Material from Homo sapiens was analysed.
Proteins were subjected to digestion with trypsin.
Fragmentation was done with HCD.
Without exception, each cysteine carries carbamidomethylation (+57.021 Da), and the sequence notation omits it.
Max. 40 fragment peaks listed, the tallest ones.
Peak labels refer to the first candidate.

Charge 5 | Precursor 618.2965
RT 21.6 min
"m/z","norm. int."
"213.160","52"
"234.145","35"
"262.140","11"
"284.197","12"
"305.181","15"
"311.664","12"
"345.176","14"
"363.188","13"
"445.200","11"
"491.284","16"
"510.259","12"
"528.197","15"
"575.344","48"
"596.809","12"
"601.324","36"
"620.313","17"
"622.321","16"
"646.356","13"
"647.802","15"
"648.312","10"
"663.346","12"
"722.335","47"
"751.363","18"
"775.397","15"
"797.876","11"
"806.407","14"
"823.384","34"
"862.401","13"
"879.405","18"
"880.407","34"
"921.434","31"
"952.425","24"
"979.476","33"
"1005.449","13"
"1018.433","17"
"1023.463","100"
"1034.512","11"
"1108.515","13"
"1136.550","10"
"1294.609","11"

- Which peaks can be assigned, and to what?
  234.145: y2 | 363.188: y3 | 491.284: y4 | 622.321: y5 | 311.664: y5++ | 751.363: y6 | 880.407: y7 | 979.476: y8 | 1108.515: y9 | 1294.609: y10 | 647.802: y10++ | 797.876: y13++ | 879.405: y14++ | 445.200: b8++ | 1018.433: b9 | 345.176: y3-H2O | 862.401: y7-H2O

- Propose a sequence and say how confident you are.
  AKKDDTDDEIAKYDGKWEVEEMKESK (secure)

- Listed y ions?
  y2, y3, y4, y5, y6, y7, y8, y9, y10, y13 and y14.

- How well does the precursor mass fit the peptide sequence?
  From the calculated m/z, 618.2951, an error of +2.3 ppm follows.

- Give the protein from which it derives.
  Calnexin (CANX, P27824), residues 88 to 113.